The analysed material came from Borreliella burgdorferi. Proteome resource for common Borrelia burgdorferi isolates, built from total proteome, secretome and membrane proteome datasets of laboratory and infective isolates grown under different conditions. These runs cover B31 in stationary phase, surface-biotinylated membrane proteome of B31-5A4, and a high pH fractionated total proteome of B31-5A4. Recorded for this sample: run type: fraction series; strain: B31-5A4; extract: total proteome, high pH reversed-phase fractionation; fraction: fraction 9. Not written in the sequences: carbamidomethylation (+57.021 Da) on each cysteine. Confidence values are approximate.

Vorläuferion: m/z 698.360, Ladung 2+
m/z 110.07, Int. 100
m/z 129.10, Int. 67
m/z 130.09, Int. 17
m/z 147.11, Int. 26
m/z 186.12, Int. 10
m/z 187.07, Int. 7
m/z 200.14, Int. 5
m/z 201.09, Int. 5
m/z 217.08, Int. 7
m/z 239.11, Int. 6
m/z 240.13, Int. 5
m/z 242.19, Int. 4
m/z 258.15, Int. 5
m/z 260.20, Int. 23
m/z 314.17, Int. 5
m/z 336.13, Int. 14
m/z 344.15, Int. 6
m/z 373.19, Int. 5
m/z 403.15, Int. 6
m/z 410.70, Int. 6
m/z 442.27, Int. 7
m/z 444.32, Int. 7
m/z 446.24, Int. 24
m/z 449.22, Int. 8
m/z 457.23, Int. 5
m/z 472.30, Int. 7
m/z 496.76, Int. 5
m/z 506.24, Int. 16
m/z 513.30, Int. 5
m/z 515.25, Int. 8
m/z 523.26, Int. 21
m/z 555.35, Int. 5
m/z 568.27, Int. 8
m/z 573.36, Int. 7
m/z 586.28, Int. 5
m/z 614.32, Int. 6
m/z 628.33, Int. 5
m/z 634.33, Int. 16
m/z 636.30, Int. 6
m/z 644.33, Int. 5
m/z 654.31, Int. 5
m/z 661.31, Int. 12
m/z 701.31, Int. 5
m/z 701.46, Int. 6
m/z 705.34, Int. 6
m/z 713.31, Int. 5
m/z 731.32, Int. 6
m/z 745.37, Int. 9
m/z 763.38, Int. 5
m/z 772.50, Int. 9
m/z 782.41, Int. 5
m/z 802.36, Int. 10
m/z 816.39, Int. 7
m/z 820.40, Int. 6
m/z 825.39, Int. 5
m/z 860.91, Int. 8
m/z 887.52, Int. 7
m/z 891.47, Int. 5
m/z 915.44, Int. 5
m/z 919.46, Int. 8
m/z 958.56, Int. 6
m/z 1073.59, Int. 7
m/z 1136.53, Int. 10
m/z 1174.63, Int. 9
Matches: no peptide assigned
Neutral mass: 1394.705 Da